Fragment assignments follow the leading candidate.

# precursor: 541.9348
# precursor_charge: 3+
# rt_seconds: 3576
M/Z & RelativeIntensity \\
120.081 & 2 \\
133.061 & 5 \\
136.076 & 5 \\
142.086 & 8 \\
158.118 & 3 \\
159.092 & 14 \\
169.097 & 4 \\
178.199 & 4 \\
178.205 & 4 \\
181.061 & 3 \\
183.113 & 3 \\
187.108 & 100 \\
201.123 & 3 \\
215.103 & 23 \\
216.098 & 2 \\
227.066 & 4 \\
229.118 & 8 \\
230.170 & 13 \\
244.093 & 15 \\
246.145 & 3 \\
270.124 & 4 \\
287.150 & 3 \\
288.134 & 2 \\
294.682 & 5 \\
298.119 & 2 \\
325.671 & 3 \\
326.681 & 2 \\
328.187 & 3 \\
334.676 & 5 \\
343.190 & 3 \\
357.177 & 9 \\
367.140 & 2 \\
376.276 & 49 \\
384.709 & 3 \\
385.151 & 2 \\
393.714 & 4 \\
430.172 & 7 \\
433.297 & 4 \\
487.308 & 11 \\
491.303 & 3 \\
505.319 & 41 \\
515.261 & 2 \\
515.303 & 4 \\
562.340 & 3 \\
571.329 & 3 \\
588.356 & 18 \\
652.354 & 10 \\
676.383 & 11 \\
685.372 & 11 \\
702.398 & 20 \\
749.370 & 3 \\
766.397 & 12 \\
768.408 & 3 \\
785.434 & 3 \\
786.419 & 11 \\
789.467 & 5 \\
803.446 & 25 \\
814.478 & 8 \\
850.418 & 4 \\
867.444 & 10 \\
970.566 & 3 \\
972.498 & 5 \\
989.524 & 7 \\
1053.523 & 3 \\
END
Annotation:
- 159.092: imm(W)
- 187.108: a2
- 201.123: int LD-28
- 215.103: b2
- 216.098: int TN
- 229.118: int LD
- 230.170: tag ion
- 244.093: int DQ
- 270.124: int WT-18
- 288.134: int WT
- 294.682: y3-64^2
- 326.681: y3^2
- 328.187: b3
- 357.177: int LDQ
- 376.276: y1
- 430.172: int DQW
- 487.308: y2-18
- 505.319: y2
- 588.356: y3-64
- 652.354: y3
- 702.398: y4-64
- 749.370: y4-17
- 766.397: y4
- 803.446: y5-64
- 850.418: y5-17
- 867.444: y5
- 989.524: y6-64
- 1053.523: y6
Call: DVLDQWTNM(ox)EK(tmt) - 99%
Mods: oxidation on M9 and a TMT 6/10/11-plex tag on K11 | Intensity explained: 73% | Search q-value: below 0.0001 | Taxon: Mus musculus | Observed mass: 1622.783 Da | Residues the ladder does not order: D1-V2, D4-Q5

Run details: The sample was prepared from Mus musculus. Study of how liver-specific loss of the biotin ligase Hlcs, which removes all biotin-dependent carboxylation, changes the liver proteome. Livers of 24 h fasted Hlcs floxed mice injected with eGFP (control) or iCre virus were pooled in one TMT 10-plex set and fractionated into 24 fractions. Sample details: run type: fraction series; material: liver; genotype: Hlcs floxed; time: 24 h fasted; tmt mix: eGFP-injected control and iCre-injected Hlcs liver knockout; fraction: 22. Proteins were proteolysed with trypsin. The instrument was Orbitrap Fusion Lumos, and the fragmentation method was HCD.